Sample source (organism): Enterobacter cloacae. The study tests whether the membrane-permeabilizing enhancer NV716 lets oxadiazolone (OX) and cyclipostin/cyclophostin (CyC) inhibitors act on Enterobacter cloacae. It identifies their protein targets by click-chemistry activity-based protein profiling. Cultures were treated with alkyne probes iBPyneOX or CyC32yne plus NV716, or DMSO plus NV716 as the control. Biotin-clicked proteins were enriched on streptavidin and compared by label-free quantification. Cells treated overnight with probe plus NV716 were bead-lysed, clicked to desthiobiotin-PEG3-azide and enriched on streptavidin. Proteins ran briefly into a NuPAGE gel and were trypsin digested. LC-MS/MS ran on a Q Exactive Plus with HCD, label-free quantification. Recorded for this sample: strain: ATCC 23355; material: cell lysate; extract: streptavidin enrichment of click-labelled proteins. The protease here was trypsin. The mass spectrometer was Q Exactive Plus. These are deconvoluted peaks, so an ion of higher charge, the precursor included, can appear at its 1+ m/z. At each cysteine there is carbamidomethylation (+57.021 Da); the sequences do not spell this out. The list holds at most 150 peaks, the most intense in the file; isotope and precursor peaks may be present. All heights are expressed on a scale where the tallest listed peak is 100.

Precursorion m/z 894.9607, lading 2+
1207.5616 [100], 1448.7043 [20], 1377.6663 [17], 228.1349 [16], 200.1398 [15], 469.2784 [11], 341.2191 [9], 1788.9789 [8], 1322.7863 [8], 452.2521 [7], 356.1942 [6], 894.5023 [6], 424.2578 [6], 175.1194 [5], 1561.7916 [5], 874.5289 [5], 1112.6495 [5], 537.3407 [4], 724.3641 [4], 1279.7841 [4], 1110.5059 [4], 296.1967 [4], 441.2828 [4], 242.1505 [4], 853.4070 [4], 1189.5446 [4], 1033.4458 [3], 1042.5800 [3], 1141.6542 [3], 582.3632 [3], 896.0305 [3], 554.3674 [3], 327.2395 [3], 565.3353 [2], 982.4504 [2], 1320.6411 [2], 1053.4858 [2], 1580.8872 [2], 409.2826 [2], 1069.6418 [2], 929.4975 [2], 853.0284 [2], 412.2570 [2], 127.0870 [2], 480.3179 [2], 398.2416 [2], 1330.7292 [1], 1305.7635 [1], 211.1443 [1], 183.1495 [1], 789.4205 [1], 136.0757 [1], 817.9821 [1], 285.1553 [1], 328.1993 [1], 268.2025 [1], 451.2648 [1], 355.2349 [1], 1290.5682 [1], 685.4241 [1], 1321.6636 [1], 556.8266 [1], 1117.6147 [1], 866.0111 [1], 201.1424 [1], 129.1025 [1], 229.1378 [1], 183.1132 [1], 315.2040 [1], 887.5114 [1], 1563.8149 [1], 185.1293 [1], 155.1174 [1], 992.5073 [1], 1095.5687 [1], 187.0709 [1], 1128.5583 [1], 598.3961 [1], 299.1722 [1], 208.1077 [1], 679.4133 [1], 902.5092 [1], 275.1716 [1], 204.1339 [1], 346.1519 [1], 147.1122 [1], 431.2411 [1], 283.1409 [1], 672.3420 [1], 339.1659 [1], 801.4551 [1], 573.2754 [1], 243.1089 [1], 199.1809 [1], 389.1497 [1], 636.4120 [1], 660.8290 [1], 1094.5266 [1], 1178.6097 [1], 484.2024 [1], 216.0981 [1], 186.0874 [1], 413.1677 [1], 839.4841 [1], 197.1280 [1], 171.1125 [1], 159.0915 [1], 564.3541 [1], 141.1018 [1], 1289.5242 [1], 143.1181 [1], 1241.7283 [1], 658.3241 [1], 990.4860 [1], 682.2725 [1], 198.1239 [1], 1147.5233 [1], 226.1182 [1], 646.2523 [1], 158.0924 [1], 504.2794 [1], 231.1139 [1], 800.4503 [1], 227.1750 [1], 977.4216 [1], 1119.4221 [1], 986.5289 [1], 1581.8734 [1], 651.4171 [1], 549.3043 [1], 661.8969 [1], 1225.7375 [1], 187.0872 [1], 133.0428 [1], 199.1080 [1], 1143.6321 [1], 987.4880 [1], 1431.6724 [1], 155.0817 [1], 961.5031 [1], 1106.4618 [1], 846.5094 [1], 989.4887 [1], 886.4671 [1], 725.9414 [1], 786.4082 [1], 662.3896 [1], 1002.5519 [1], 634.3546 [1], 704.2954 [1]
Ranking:
  NIIAGLPGAEEGYTLDR (0.99)
PTMs: none
Calculated monoisotopic mass: 1787.9054 Da
Cleavages seen: 12 of 16
Source protein: Mannonate dehydratase (uxuA, A0A7H8UF55)
Protein positions: 176-192
Protein's organism: Enterobacter cloacae
Measured neutral mass: 1787.907 Da
Explained peaks:
int PG-28	127.0870
Y immonium	136.0757
int GL-28	143.1181
int PG	155.0817
y1-17	158.0924
int GL	171.1125
y1	175.1194
int LP-28	183.1495
int IA	185.1293
int EG	187.0709
int II-28	199.1809
a2	200.1398
a2 13C	201.1424
int LP	211.1443
int PGA	226.1182
int II	227.1750
b2	228.1349
b2 13C	229.1378
int IAG	242.1505
b3	341.2191
int IIAG	355.2349
b4	412.2570
a5	441.2828
b5-18	451.2648
b5-17	452.2521
b5	469.2784
int PGAEE	484.2024
y4	504.2794
a6	554.3674
b6-18	564.3541
b6-17	565.3353
b6	582.3632
a7	651.4171
y12^2	660.8290
b7-17	662.3896
b7	679.4133
y6	724.3641
y7	853.4070
y8	982.4504
y9	1053.4858
y10	1110.5059
y11-18	1189.5446
y11	1207.5616
y12	1320.6411
y12 13C	1321.6636
y13	1377.6663
y14-17	1431.6724
y14	1448.7043
y15	1561.7916